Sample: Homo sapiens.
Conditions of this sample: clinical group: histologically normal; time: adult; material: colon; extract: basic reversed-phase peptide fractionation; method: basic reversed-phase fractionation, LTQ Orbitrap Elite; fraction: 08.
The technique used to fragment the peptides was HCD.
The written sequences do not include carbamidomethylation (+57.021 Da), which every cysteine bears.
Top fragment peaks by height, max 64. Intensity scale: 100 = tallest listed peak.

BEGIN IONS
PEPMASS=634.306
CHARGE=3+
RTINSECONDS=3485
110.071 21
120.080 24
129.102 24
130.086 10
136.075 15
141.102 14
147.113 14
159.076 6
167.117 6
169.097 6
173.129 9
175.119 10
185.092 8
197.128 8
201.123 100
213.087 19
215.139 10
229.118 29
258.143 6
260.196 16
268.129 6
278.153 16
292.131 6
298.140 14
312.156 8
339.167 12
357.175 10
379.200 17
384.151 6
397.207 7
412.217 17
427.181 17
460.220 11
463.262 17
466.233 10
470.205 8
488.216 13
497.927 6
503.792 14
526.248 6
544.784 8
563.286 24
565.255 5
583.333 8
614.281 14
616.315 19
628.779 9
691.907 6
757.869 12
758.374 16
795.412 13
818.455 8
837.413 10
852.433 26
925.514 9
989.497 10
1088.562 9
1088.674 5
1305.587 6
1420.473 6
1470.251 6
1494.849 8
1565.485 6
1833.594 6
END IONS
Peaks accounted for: 147.113 = y1 +K, 260.196 = y2 +L, 583.333 = y4 +WH, 795.412 = y6 +PD, 852.433 = y7 +G, 989.497 = y8 +H, 1088.562 = y9 +V, 544.784 = y9^2, 757.869 = y13^2, 229.118 = b2 +DI, 129.102 = y1-18, 130.086 = y1-17, 298.140 = b3-18, 466.233 = b5-18, 201.123 = a2, 312.156 = PDV internal, 427.181 = PDVD internal, 526.248 = PDVDV internal, 110.071 = H immonium, 758.374 = y13^2 isotope
Best candidate: DISAPDVDVHGPDWHLK
Confidence: 90%
Modifications: none; Calculated mass: 1899.9115 Da; Matched intensity: 45%; Backbone bonds with an ion: 9 of 16; Protein: Neuroblast differentiation-associated protein AHNAK (AHNAK, Q09666); Organism: Homo sapiens; Neutral mass: 1899.896 Da; Order not shown by the fragments: D1-I2, S3-A4, P5-D8, P12-D13, W14-H15